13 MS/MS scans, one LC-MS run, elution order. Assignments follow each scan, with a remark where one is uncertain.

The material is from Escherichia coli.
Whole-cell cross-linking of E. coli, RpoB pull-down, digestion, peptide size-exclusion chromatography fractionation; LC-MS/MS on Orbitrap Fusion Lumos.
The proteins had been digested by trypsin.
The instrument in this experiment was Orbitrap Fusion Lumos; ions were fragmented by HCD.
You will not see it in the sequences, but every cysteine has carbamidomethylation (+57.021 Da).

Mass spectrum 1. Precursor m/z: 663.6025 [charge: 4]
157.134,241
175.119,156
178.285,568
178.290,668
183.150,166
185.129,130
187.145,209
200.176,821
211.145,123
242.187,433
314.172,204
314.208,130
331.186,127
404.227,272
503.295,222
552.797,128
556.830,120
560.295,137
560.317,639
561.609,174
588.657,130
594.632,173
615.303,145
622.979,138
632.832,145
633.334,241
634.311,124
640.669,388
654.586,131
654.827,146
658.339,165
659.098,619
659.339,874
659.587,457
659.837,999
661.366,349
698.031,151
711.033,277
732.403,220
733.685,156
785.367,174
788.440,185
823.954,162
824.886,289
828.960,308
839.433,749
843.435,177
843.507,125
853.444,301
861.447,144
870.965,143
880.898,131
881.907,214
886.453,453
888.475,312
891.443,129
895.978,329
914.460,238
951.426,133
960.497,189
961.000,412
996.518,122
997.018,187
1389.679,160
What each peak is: {"175.119": "y(1)+ +R", "404.227": "y(3)+ +TQ", "503.295": "y(4)+ +V", "560.317": "y(5)+ +G", "661.366": "y(6)+ +T", "331.186": "y(6)++", "732.403": "y(7)+ +A", "861.447": "y(8)+ +E", "839.433": "b(15)++", "895.978": "b(16)++ +I", "960.497": "b(17)++ +E", "640.669": "b(17)+++", "698.031": "b(19)+++ +AT", "843.435": "y(8)-H2O+", "659.098": "precursor-H2O++++", "314.172": "IEA internal", "961.000": "b(17)++ M+1"}
Potential peptides:
  EANKIIREHEDTLAGIEATGVTQR	high
Modifications: none
Formula: C111H187N35O40
Theoretical neutral mass: 2650.3675 Da
Taxon: Escherichia coli
Stretches of unproven order: E1-G15, T22-Q23

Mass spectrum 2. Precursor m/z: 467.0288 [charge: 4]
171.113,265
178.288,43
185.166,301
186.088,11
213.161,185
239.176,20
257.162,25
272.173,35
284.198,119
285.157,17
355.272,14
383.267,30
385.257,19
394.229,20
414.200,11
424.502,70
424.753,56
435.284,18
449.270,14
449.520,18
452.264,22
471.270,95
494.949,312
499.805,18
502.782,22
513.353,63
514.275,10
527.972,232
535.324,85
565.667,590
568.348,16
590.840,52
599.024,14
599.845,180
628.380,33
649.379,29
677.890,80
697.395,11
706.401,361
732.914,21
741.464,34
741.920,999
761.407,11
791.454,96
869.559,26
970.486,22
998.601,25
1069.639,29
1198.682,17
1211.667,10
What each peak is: {"272.173": "y(2)+ +PR", "385.257": "y(3)+ +L", "513.353": "y(4)+ +K", "628.380": "y(5)+ +D", "741.464": "y(6)+ +L", "869.559": "y(7)+ +K", "435.284": "y(7)++", "998.601": "y(8)+ +E", "499.805": "y(8)++", "1069.639": "y(9)+ +A", "535.324": "y(9)++", "1198.682": "y(10)+ +E", "599.845": "y(10)++", "649.379": "y(11)++ +V", "677.890": "y(12)++ +G", "452.264": "y(12)+++", "706.401": "y(13)++ +G", "471.270": "y(13)+++", "741.920": "y(14)++ +A", "494.949": "y(14)+++", "791.454": "y(15)++ +V", "527.972": "y(15)+++", "565.667": "y(16)+++ +L", "424.502": "y(16)++++", "449.270": "y(17)++++ +V", "171.113": "b(2)+ +AV", "284.198": "b(3)+ +L", "383.267": "b(4)+ +V", "568.348": "b(7)+ +AGG", "590.840": "y(10)-H2O++", "697.395": "y(13)-H2O++", "732.914": "y(14)-H2O++", "355.272": "a(4)+", "185.166": "VL-CO internal", "186.088": "AGG internal", "213.161": "VL internal", "285.157": "VAGG internal", "424.753": "y(16)++++ M+1", "449.520": "y(17)++++ M+1"}
Potential peptides:
  AVLVAGGVEAEKLDKLPR	very high
Modifications: none
Formula: C83H145N23O25
Theoretical neutral mass: 1864.0782 Da
Taxon: Escherichia coli
Stretches of unproven order: P17-R18

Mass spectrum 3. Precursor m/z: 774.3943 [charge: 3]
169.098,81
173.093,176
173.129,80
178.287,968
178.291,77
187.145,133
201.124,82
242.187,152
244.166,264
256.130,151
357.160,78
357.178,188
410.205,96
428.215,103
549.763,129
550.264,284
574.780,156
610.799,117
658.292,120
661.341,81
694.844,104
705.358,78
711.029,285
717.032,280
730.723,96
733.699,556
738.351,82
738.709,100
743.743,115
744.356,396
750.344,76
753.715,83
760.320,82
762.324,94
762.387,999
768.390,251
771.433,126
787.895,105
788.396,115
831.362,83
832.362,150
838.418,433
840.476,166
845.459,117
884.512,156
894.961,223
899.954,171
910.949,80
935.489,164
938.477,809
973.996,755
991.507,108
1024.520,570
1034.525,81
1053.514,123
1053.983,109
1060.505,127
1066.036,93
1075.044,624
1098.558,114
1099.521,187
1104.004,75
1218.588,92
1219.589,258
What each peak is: {"935.489": "y(8)+", "1098.558": "y(9)+ +Y", "787.895": "y(13)++", "838.418": "y(14)++ +T", "894.961": "y(15)++ +L", "938.477": "y(16)++ +S", "973.996": "y(17)++ +A", "1024.520": "y(18)++ +T", "1075.044": "y(19)++ +T", "717.032": "y(19)+++", "173.093": "b(2)+ +AT", "242.187": "y(2)-H2O+", "705.358": "y(12)-H2O++", "1066.036": "y(19)-H2O++", "256.130": "b(3)-H2O+", "357.178": "b(4)-H2O+", "428.215": "b(5)-H2O+", "768.390": "precursor-H2O+++", "788.396": "y(13)++ M+1"}
Potential peptides:
  ATTTASLTFESLYGTHHGWLK	high
Modifications: none
Formula: C106H157N27O32
Theoretical neutral mass: 2320.1488 Da
Taxon: Escherichia coli
Stretches of unproven order: A1-T2, F9-L12, G14-K21

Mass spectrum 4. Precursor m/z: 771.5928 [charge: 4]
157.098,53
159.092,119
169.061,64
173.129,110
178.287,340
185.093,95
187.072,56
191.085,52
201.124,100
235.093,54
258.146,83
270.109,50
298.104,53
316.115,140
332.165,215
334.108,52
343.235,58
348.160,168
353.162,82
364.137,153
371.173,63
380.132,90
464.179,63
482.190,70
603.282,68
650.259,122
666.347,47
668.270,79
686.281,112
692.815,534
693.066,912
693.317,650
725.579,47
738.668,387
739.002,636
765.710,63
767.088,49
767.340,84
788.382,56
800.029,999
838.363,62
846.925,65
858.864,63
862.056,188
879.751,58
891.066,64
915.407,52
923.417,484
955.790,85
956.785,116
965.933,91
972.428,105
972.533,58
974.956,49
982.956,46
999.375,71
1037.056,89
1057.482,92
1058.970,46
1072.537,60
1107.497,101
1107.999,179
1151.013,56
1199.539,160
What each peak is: {"999.375": "y(8)+", "965.933": "y(17)++", "1058.970": "y(18)++ +W", "1151.013": "y(20)++ +SP", "1199.539": "y(21)++ +P", "800.029": "y(21)+++", "862.056": "y(22)+++ +W", "891.066": "y(23)+++ +S", "923.417": "y(24)+++ +P", "692.815": "y(24)++++", "187.072": "b(2)+ +EG", "316.115": "b(3)+ +E", "686.281": "b(6)+ +PSW", "169.061": "b(2)-H2O+", "298.104": "b(3)-H2O+", "482.190": "b(5)-H2O+", "668.270": "b(6)-H2O+", "767.088": "precursor-H2O++++", "767.340": "precursor-NH3++++", "353.162": "PSW-H2O internal", "371.173": "PSW internal", "159.092": "Imm-W", "693.066": "y(24)++++ M+1", "693.317": "y(24)++++ M+2"}
Potential peptides:
  EGEPSWPSPWGAGRPGWHIECSAMNCK	high
Modifications: only the fixed ones
Formula: C134H191N39O40S3
Theoretical neutral mass: 3082.3273 Da
Taxon: Escherichia coli
Stretches of unproven order: E1-G2, S8-P9, G11-I19, E20-K27

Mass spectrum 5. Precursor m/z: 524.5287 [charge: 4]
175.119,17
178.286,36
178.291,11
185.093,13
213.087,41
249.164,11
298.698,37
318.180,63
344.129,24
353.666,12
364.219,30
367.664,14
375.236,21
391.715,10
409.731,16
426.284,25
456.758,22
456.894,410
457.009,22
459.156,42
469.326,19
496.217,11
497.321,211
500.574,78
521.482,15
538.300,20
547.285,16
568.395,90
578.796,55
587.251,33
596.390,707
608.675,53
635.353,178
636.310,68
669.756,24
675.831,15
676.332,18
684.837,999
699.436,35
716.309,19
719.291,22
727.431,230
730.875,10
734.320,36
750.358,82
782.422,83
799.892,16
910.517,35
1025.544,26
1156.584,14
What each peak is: {"175.119": "y(1)+ +R", "375.236": "y(3)+ +TV", "538.300": "y(4)+ +Y", "635.353": "y(5)+ +P", "318.180": "y(5)++", "782.422": "y(6)+ +F", "391.715": "y(6)++", "910.517": "y(7)+ +K", "1025.544": "y(8)+ +D", "1156.584": "y(9)+ +M", "578.796": "y(9)++", "636.310": "y(10)++ +D", "684.837": "y(11)++ +P", "456.894": "y(11)+++", "750.358": "y(12)++ +M", "500.574": "y(12)+++", "799.892": "y(13)++ +V", "426.284": "b(4)+", "497.321": "b(5)+ +A", "249.164": "b(5)++", "596.390": "b(6)+ +V", "298.698": "b(6)++", "727.431": "b(7)+ +M", "364.219": "b(7)++", "730.875": "b(13)++", "675.831": "y(11)-H2O++", "469.326": "a(5)+", "568.395": "a(6)+", "699.436": "a(7)+", "185.093": "PD-CO internal", "213.087": "PD internal", "344.129": "MPD internal", "459.156": "PDMD internal", "587.251": "PDMDK internal", "734.320": "PDMDKF internal", "676.332": "y(11)-H2O++ M+1"}
Potential peptides:
  RGVLAVMPDMDKFPYTVR	very high
Modifications: none
Formula: C94H151N25O25S2
Theoretical neutral mass: 2094.0754 Da
Taxon: Escherichia coli
Stretches of unproven order: R1-L4, T16-V17

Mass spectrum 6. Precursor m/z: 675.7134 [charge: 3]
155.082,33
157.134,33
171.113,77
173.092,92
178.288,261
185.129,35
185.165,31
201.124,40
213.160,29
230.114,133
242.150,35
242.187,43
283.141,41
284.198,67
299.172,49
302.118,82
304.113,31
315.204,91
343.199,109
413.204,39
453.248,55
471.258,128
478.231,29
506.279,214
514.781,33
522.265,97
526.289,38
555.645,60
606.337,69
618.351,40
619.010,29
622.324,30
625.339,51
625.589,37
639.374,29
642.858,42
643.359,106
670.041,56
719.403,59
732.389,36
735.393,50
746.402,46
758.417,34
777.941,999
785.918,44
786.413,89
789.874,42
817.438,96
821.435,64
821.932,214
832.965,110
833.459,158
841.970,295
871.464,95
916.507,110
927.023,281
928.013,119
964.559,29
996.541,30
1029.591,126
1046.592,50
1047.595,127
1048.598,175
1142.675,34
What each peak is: {"746.402": "y(7)+", "817.438": "y(8)+ +A", "916.507": "y(9)+ +V", "1029.591": "y(10)+ +I", "1142.675": "y(11)+ +I", "777.941": "y(15)++", "841.970": "y(16)++ +Q", "927.023": "y(18)++ +GL", "618.351": "y(18)+++", "173.092": "b(2)+ +TA", "230.114": "b(3)+ +G", "343.199": "b(4)+ +L", "471.258": "b(5)+ +Q", "996.541": "b(10)+", "832.965": "y(16)-H2O++", "833.459": "y(16)-NH3++", "155.082": "b(2)-H2O+", "453.248": "b(5)-H2O+", "315.204": "a(4)+", "670.041": "precursor-NH3+++", "171.113": "GL internal", "185.165": "IV-CO internal", "213.160": "IV internal", "242.150": "LQ internal", "284.198": "IVA internal", "299.172": "GLQ internal", "413.204": "PSDL internal", "526.289": "PSDLI internal", "639.374": "PSDLII internal"}
Potential peptides:
  TAGLQPSDLIIVAARPSMGK	high
Modifications: none
Formula: C88H153N25O27S
Theoretical neutral mass: 2024.1088 Da
Taxon: Escherichia coli
Stretches of unproven order: T1-A2, P6-L9, A14-K20

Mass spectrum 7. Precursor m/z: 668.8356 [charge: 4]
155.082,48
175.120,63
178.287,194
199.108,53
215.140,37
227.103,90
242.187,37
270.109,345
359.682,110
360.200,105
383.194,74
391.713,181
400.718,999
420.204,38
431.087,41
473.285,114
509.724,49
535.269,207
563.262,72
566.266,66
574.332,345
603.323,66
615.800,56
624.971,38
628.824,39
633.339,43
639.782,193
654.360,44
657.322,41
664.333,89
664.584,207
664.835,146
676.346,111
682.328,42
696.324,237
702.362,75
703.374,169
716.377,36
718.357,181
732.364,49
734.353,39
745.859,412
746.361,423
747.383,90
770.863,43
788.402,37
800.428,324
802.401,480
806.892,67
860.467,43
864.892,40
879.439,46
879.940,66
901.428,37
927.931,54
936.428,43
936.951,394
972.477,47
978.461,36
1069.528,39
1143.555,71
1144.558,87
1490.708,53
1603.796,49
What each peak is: {"175.120": "y(1)+ +R", "360.200": "y(3)+ +NA", "473.285": "y(4)+ +L", "574.332": "y(5)+ +T", "703.374": "y(6)+ +E", "800.428": "y(7)+ +P", "400.718": "y(7)++", "972.477": "y(9)+ +GD", "1069.528": "y(10)+ +P", "535.269": "y(10)++", "639.782": "b(10)++", "696.324": "b(11)++ +I", "1490.708": "b(12)+ +V", "745.859": "b(12)++", "1603.796": "b(13)+ +L", "802.401": "b(13)++", "879.439": "b(15)++ +PG", "936.951": "b(16)++ +D", "624.971": "b(16)+++", "657.322": "b(17)+++ +P", "391.713": "y(7)-H2O++", "664.333": "precursor-H2O++++", "664.584": "precursor-NH3++++", "155.082": "PG internal", "199.108": "PE-CO internal", "215.140": "TL internal", "227.103": "PE internal", "270.109": "PGD internal", "383.194": "LPGD internal", "664.835": "precursor-NH3++++ M+1", "746.361": "b(12)++ M+1", "879.940": "b(15)++ M+1"}
Potential peptides:
  YPHEGWEHIEIVLPGDPETLNAR	very high
Modifications: none
Formula: C121H178N32O37
Theoretical neutral mass: 2671.3031 Da
Taxon: Escherichia coli
Stretches of unproven order: Y1-E10, N21-A22

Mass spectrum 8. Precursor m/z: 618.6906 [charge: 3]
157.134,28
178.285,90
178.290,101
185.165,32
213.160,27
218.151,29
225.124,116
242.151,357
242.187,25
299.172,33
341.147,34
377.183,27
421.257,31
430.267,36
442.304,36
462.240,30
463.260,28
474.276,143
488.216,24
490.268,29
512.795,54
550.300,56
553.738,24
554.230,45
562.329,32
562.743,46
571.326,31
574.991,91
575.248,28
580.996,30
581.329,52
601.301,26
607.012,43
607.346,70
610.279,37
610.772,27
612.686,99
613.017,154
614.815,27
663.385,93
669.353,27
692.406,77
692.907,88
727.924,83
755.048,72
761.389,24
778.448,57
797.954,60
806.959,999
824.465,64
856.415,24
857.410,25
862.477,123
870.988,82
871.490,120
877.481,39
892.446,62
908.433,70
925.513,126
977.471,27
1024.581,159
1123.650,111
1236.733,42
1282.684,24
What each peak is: {"218.151": "y(2)+ +AK", "824.465": "y(7)+", "925.513": "y(8)+ +T", "463.260": "y(8)++", "1024.581": "y(9)+ +V", "512.795": "y(9)++", "1123.650": "y(10)+ +V", "562.329": "y(10)++", "1236.733": "y(11)+ +L", "692.406": "y(12)++ +F", "727.924": "y(13)++ +A", "778.448": "y(14)++ +T", "806.959": "y(15)++ +G", "870.988": "y(16)++ +Q", "580.996": "y(16)+++", "242.151": "b(2)+ +LQ", "299.172": "b(3)+ +G", "1282.684": "b(12)+", "797.954": "y(15)-H2O++", "862.477": "y(16)-NH3++", "225.124": "b(2)-NH3+", "601.301": "b(6)-NH3+", "612.686": "precursor-H2O+++", "613.017": "precursor-NH3+++", "185.165": "LV-CO internal", "213.160": "LV internal", "377.183": "GTAF internal", "581.329": "y(16)+++ M+1", "692.907": "y(12)++ M+1", "871.490": "y(16)++ M+1"}
Potential peptides:
  LQGTAFLVVTHDLQLAK	very high
Modifications: none
Formula: C85H140N22O24
Theoretical neutral mass: 1853.0411 Da
Taxon: Escherichia coli
Stretches of unproven order: H11-D12, L13-L15, A16-K17

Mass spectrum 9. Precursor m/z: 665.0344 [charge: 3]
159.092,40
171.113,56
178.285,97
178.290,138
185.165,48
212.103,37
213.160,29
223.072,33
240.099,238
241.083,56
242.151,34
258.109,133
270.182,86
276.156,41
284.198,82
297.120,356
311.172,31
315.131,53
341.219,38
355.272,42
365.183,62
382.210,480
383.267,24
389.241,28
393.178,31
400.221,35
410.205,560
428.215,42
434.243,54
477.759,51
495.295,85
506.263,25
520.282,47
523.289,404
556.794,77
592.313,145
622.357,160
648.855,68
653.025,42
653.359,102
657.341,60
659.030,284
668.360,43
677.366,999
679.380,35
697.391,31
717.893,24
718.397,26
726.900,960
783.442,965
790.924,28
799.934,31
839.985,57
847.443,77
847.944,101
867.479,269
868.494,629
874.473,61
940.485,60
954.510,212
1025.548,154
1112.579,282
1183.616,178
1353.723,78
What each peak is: {"276.156": "y(2)+ +EK", "389.241": "y(3)+ +L", "520.282": "y(4)+ +M", "657.341": "y(5)+ +H", "867.479": "y(7)+ +PL", "434.243": "y(7)++", "954.510": "y(8)+ +S", "477.759": "y(8)++", "1025.548": "y(9)+ +A", "1112.579": "y(10)+ +S", "556.794": "y(10)++", "1183.616": "y(11)+ +A", "592.313": "y(11)++", "648.855": "y(12)++ +L", "1353.723": "y(13)+ +G", "677.366": "y(13)++", "726.900": "y(14)++ +V", "783.442": "y(15)++ +L", "839.985": "y(16)++ +L", "868.494": "y(17)++ +G", "258.109": "b(2)+ +EQ", "315.131": "b(3)+ +G", "428.215": "b(4)+ +L", "697.391": "b(7)+ +LVG", "668.360": "y(13)-H2O++", "717.893": "y(14)-H2O++", "240.099": "b(2)-H2O+", "241.083": "b(2)-NH3+", "297.120": "b(3)-H2O+", "410.205": "b(4)-H2O+", "523.289": "b(5)-H2O+", "622.357": "b(6)-H2O+", "679.380": "b(7)-H2O+", "400.221": "a(4)+", "659.030": "precursor-H2O+++", "171.113": "GL internal", "185.165": "LV-CO internal", "213.160": "LV internal", "242.151": "GLA internal", "270.182": "LVG internal", "284.198": "GLL internal", "341.219": "VGLA internal", "383.267": "GLLV internal", "718.397": "y(14)-H2O++ M+1"}
Potential peptides:
  EQGLLVGLASASPLHMLEK	very high
Modifications: none
Formula: C88H149N23O27S
Theoretical neutral mass: 1992.0714 Da
Taxon: Escherichia coli
Stretches of unproven order: E1-Q2, P13-L14, E18-K19

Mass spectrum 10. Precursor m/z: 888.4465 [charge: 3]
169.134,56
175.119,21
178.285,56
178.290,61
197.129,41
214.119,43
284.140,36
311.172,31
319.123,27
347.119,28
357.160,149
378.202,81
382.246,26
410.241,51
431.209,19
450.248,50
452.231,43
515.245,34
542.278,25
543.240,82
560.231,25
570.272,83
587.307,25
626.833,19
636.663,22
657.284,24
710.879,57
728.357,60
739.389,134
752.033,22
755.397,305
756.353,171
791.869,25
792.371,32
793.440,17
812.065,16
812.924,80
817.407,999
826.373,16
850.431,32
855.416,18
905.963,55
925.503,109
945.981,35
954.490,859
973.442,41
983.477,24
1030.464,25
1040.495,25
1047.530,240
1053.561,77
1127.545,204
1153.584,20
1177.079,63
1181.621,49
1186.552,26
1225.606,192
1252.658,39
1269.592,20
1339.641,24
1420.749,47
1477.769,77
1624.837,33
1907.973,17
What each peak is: {"175.119": "y(1)+ +R", "450.248": "y(4)+ +GFA", "587.307": "y(5)+ +H", "755.397": "y(7)+ +PA", "378.202": "y(7)++", "925.503": "y(9)+ +GL", "1053.561": "y(10)+ +Q", "1181.621": "y(11)+ +Q", "1252.658": "y(12)+ +A", "626.833": "y(12)++", "1420.749": "y(14)+ +PA", "710.879": "y(14)++", "1477.769": "y(15)+ +G", "739.389": "y(15)++", "1624.837": "y(16)+ +F", "812.924": "y(16)++", "905.963": "y(17)++ +W", "1907.973": "y(18)+ +P", "954.490": "y(18)++", "1047.530": "y(19)++ +W", "1127.545": "y(20)++ +C", "1177.079": "y(21)++ +V", "1225.606": "y(22)++ +P", "817.407": "y(22)+++", "850.431": "y(23)+++ +V", "214.119": "b(3)+ +GGV", "311.172": "b(4)+ +P", "410.241": "b(5)+ +V", "570.272": "b(6)+ +C", "756.353": "b(7)+ +W", "1186.552": "b(10)+ +PWF", "945.981": "y(18)-NH3++", "382.246": "a(5)+", "542.278": "a(6)+", "728.357": "a(7)+", "169.134": "VP-CO internal", "197.129": "VP internal", "284.140": "WP internal", "319.123": "CW-CO internal", "347.119": "CW internal", "357.160": "PVC internal", "431.209": "PWF internal", "543.240": "PVCW internal", "826.373": "PVCWPW internal"}
Potential peptides:
  GGVPVCWPWFGPAAQQGLPAHGFAR	very high
Modifications: only the fixed ones
Formula: C125H175N35O29S
Theoretical neutral mass: 2662.3016 Da
Taxon: Escherichia coli
Stretches of unproven order: P12-A13, G17-L18, P19-A20, G22-A24

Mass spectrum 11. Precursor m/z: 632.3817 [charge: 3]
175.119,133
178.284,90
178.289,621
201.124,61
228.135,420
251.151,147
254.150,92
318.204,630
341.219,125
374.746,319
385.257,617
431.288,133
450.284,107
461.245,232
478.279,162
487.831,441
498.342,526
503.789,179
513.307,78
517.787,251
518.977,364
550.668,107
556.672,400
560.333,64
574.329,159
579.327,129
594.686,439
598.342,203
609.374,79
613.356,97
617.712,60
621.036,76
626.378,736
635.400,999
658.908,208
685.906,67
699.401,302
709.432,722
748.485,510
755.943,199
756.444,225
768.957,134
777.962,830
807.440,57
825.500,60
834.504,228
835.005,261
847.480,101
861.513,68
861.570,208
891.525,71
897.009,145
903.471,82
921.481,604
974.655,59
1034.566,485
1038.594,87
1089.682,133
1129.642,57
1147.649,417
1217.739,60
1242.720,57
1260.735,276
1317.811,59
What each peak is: {"175.119": "y(1)+ +R", "385.257": "y(3)+ +PL", "498.342": "y(4)+ +L", "635.400": "y(5)+ +H", "318.204": "y(5)++", "748.485": "y(6)+ +L", "374.746": "y(6)++", "861.570": "y(7)+ +L", "431.288": "y(7)++", "974.655": "y(8)+ +L", "487.831": "y(8)++", "1089.682": "y(9)+ +D", "1217.739": "y(10)+ +Q", "609.374": "y(10)++", "658.908": "y(11)++ +V", "709.432": "y(12)++ +T", "777.962": "y(13)++ +H", "518.977": "y(13)+++", "834.504": "y(14)++ +L", "556.672": "y(14)+++", "891.525": "y(15)++ +N", "594.686": "y(15)+++", "228.135": "b(2)+ +IN", "341.219": "b(3)+ +L", "478.279": "b(4)+ +H", "579.327": "b(5)+ +T", "921.481": "b(8)+ +VQD", "461.245": "b(8)++", "1034.566": "b(9)+ +L", "517.787": "b(9)++", "1147.649": "b(10)+ +L", "574.329": "b(10)++", "1260.735": "b(11)+ +L", "699.401": "b(12)++ +H", "755.943": "b(13)++ +L", "768.957": "y(13)-H2O++", "825.500": "y(14)-H2O++", "903.471": "b(8)-H2O+", "1129.642": "b(10)-H2O+", "1242.720": "b(11)-H2O+", "450.284": "a(4)+", "626.378": "precursor-H2O+++", "201.124": "TV internal", "251.151": "LH internal", "756.444": "b(13)++ M+1", "835.005": "y(14)++ M+1"}
Potential peptides:
  INLHTVQDLLLHLPLR	very high
Modifications: none
Formula: C87H147N25O22
Theoretical neutral mass: 1894.1153 Da
Taxon: Escherichia coli
Stretches of unproven order: P14-L15

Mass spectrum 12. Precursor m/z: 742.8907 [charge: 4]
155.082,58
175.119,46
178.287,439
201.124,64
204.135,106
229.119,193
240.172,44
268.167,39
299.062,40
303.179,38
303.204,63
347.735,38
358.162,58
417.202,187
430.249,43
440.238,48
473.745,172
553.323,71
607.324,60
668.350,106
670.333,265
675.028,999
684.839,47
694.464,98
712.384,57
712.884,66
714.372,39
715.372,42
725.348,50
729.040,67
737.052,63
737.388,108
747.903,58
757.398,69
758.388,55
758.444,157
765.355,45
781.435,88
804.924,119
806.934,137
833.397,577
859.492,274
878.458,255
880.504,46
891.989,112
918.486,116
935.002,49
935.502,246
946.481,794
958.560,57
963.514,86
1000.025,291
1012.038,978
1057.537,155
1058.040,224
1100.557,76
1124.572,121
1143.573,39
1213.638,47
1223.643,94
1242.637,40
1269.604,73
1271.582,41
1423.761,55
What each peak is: {"175.119": "y(1)+ +R", "303.179": "y(2)+ +Q", "553.323": "y(4)+ +IH", "668.350": "y(5)+ +D", "781.435": "y(6)+ +L", "880.504": "y(7)+ +V", "1124.572": "y(9)+ +DE", "1223.643": "y(10)+ +V", "1423.761": "y(12)+ +SL", "712.384": "y(12)++", "747.903": "y(13)++ +A", "804.924": "y(14)++ +N", "878.458": "y(15)++ +F", "935.002": "y(16)++ +I", "963.514": "y(17)++ +G", "1012.038": "y(18)++ +P", "675.028": "y(18)+++", "440.238": "b(3)+ +RWP", "670.333": "b(5)+ +TE", "833.397": "b(6)+ +Y", "417.202": "b(6)++", "946.481": "b(7)+ +L", "473.745": "b(7)++", "1100.557": "b(9)+ +PG", "1213.638": "b(10)+ +I", "607.324": "b(10)++", "918.486": "a(7)+", "155.082": "PG internal", "201.124": "SL internal", "229.119": "EV internal", "268.167": "LPG internal", "712.884": "y(12)++ M+1"}
Potential peptides:
  RWPTEYLPGIFNASLVDEVLDIHQR	very high
Modifications: none
Formula: C136H206N36O39
Theoretical neutral mass: 2967.5243 Da
Taxon: Escherichia coli
Stretches of unproven order: R1-P3, T4-E5, S14-L15, D17-E18, I22-H23

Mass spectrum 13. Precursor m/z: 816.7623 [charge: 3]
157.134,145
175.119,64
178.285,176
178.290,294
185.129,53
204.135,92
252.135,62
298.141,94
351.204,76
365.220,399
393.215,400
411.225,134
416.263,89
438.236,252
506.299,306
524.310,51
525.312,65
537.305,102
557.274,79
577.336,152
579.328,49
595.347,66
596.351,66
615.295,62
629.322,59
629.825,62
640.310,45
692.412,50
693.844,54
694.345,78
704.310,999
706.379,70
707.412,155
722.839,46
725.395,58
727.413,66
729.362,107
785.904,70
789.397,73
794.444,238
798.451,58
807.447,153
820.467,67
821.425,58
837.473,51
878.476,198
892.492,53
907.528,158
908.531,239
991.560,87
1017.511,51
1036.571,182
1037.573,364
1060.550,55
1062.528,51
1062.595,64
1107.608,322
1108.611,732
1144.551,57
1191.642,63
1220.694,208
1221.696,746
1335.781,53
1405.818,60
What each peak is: {"175.119": "y(1)+ +R", "416.263": "y(3)+ +IQ", "692.412": "y(5)+ +YI", "878.476": "y(7)+ +AD", "991.560": "y(8)+ +L", "1062.595": "y(9)+ +A", "1191.642": "y(10)+ +E", "1144.551": "b(11)+"}
Potential peptides:
  QLAEQSLDTSALEALADYIIQR	low
  QLAEQSIDTSALEALADYIIQR	low
Mass alone cannot separate the I and L versions.